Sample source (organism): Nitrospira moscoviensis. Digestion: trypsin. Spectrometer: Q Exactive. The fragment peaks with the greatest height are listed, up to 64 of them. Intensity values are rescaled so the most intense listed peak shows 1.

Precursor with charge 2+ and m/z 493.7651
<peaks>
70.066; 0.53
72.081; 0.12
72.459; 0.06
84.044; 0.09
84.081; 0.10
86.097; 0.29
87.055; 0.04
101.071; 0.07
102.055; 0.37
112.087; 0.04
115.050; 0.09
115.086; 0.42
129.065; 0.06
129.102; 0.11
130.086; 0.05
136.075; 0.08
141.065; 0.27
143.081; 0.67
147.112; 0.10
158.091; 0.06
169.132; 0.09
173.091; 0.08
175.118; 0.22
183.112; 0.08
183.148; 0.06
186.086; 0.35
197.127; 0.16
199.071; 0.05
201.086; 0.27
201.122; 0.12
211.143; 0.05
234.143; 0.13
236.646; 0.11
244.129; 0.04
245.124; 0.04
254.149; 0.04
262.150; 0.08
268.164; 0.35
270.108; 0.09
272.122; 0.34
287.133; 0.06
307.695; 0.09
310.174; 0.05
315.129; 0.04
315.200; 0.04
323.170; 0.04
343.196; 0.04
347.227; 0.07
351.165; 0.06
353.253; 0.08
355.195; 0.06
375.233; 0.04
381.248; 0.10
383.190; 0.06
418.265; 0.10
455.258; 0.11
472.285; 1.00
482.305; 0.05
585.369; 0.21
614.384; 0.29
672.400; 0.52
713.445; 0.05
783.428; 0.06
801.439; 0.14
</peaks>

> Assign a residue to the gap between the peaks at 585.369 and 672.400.
The gap equals 87.031 and corresponds to serine (S), which has a residue mass of 87.032.

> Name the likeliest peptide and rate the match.
GGAESLPLSR [99%]

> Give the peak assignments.
70.066,imm P
84.044,imm E-H2O
86.097,imm L/I
87.055,a(2)
102.055,imm E
112.087,imm R-NH3
115.050,b(2)
158.091,a(3)
175.118,y(1)
186.086,b(3)
245.124,y(2)-NH3
262.150,y(2)
287.133,a(4)
315.129,b(4)
375.233,y(3)
455.258,y(4)-NH3
472.285,y(4)
585.369,y(5)
672.400,y(6)
783.428,y(7)-H2O
801.439,y(7)
Apparently also in the isolation window: AAEVPVAISK, charge 2, m/z 492.79; its peaks: b(2) 143.081, y(1) 147.112, y(2) 234.143, b(3) 272.122, y(3) 347.227, y(4) 418.265, y(6) 614.384